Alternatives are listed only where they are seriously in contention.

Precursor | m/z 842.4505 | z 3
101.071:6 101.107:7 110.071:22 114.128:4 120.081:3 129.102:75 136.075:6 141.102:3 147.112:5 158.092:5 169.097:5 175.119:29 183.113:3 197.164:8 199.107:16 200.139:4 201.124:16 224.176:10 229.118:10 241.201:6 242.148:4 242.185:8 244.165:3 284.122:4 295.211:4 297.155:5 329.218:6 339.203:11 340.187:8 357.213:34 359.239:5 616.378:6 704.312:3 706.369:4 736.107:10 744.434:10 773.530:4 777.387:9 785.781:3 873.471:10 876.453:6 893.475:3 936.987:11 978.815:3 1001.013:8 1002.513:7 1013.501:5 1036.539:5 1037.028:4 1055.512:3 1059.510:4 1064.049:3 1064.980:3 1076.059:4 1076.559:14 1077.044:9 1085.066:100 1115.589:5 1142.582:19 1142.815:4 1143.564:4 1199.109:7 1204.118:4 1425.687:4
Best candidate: KLDPAQSASRENLLEEQGSIALR
ID confidence: very strong
Mass error: +2.0 ppm | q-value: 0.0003 | Residues the ladder does not order: A8-L13, G18-I20, A21-L22
Ion assignments:
ion	m/z
y1	175.119
y3	359.239
y6	616.378
y7	744.434
y8	873.471
y9	1002.513
y10	1115.589
y16(2+)	893.475
y17(2+)	936.987
y18(2+)	1001.013
y19(2+)	1036.539
y20(2+)	1085.066
y21(2+)	1142.582
y22(2+)	1199.109
b2	242.185
b3	357.213
y1-17	158.092
y20-18(2+)	1076.059
y20-17(2+)	1076.559
b2-18	224.176
b3-18	339.203
b3-17	340.187
a1	101.107
a3	329.218
internal-PA-28	141.102
internal-PA	169.097
internal-SI-18	183.113
internal-SI	201.124
internal-LD	229.118
internal-DPA	284.122
internal-PAQ	297.155
imm. Q	101.071

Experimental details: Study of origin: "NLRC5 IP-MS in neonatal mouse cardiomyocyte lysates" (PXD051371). The biological source of the sample is Mus musculus. Neonatal mouse cardiomyocyte lysates were immunoprecipitated with an anti-NLRC5 antibody or control IgG to identify NLRC5-interacting proteins. Runs appear to come from two cell conditions, likely a negative control and NLRC5 overexpression. Protease: trypsin. Instrument used: Q Exactive HF. Fragmentation used: HCD.